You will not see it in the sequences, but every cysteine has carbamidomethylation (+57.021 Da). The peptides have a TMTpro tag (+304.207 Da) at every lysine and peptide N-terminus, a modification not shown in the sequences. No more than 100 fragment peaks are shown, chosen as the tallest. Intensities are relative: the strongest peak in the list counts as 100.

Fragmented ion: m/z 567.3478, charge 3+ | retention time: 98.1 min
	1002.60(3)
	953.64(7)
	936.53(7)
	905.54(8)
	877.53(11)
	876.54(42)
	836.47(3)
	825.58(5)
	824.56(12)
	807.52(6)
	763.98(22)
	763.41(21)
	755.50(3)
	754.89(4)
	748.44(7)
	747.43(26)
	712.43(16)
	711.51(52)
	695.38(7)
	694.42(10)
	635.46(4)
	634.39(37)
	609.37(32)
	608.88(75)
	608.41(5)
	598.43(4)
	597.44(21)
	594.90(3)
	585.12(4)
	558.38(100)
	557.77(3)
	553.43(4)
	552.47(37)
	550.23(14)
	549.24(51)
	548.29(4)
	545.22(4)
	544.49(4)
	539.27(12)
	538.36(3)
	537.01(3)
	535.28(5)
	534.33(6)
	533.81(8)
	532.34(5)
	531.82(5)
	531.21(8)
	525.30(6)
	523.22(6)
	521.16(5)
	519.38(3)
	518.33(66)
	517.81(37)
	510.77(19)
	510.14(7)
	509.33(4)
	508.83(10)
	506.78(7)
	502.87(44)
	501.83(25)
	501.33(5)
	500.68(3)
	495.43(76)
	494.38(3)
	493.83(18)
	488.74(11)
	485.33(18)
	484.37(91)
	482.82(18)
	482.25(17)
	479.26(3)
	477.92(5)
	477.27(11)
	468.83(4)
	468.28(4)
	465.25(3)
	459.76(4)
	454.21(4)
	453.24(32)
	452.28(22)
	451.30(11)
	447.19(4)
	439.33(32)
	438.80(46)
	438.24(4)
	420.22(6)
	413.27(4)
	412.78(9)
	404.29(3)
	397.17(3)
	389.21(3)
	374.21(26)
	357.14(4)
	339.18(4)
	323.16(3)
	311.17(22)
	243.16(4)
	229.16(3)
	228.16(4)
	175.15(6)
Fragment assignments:
175.15  y1 +R
484.37  y4 +PLV
597.44  y5 +L
711.51  y6 +N
824.56  y7 +L
412.78  y7²⁺
953.64  y8 +E
477.27  y8²⁺
420.22  b1 +D
634.39  b3 +TL
747.43  b4 +I
374.21  b4²⁺
876.54  b5 +E
495.43  b6²⁺ +L
552.47  b7²⁺ +N
608.88  b8²⁺ +L
763.41  b11²⁺ +PLV
694.42  y6-NH3
485.33  y4 iso1
598.43  y5 iso1
635.46  b3 iso1
712.43  y6 iso1
748.44  b4 iso1
825.58  y7 iso1
877.53  b5 iso1
Possible identities:
#1 DTLIELNLPLVR	secure, 99%
Chemical formula: C71[13C]7H135N17[15N]2O22 | Theoretical neutral mass: 1699.0205 Da | Intensity explained: 41% | Backbone bonds with an ion: 8 of 11 | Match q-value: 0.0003 | Measured neutral mass: 1699.022 Da | Residues the ladder does not order: T2-L3, P9-V11

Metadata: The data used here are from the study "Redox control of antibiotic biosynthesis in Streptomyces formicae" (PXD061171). Derived from Streptomyces formicae. Sample conditions: material: whole-cell biomass; medium: SFM agar; time: 5 days growth. The proteins were cleaved with trypsin. Data were collected with CID fragmentation on Orbitrap Eclipse. Fragment tolerance: 0.5 m/z.